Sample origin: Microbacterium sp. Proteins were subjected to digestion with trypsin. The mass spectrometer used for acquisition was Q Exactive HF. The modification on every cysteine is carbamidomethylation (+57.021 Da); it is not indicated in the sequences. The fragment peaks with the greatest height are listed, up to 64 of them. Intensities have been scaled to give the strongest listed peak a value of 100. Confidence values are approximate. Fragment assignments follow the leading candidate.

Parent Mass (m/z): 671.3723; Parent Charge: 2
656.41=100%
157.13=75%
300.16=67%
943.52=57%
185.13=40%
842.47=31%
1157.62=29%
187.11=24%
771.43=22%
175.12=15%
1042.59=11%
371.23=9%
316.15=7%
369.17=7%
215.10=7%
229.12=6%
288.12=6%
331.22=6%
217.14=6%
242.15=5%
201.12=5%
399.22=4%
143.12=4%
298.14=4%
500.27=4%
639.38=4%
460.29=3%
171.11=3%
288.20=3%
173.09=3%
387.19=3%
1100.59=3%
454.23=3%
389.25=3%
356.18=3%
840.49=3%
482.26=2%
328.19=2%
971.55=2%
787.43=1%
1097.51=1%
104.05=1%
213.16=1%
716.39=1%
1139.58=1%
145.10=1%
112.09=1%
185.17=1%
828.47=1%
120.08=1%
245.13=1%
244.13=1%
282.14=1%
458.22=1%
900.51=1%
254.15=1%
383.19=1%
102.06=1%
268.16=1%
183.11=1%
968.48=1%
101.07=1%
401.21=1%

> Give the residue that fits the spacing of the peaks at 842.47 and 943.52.
Peak-to-peak difference 101.05; matches threonine (T), residue mass 101.05.

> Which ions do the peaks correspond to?
y1+ +R (175.12), y2+ +L (288.20), y3+ +T (389.25), y4+ +A (460.29), y6+ +PV (656.41), y7+ +D (771.43), y8+ +A (842.47), y9+ +T (943.52), y10+ +V (1042.59), y11+ +D (1157.62), b2+ +AI (185.13), b3+ +D (300.16), b4+ +V (399.22), b5+ +T (500.27), y6-NH3+ (639.38), b3-H2O+ (282.14), b5-H2O+ (482.26), a2+ (157.13), a4+ (371.23), internal VA-CO (143.12), internal TA-CO (145.10), internal VA (171.11), internal TA (173.09), internal VT-H2O (183.11), internal DV-CO (187.11), internal VT (201.12), internal DV (215.10), internal ID (229.12), internal PVA (268.16), internal TAD (288.12), internal DVT-H2O (298.14), internal DVT (316.15), internal IDV (328.19), internal ADPV (383.19), internal DVTA (387.19), immonium R-NH3 (112.09)

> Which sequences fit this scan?
AIDVTADPVATLR - firm, 99%
Apparently also in the isolation window: IQEALAAELVER (2+, m/z 671.37): b2+ (242.15), y6+ (716.39), y7+ (787.43), y8+ (900.51), y9+ (971.55), y10+ (1100.59)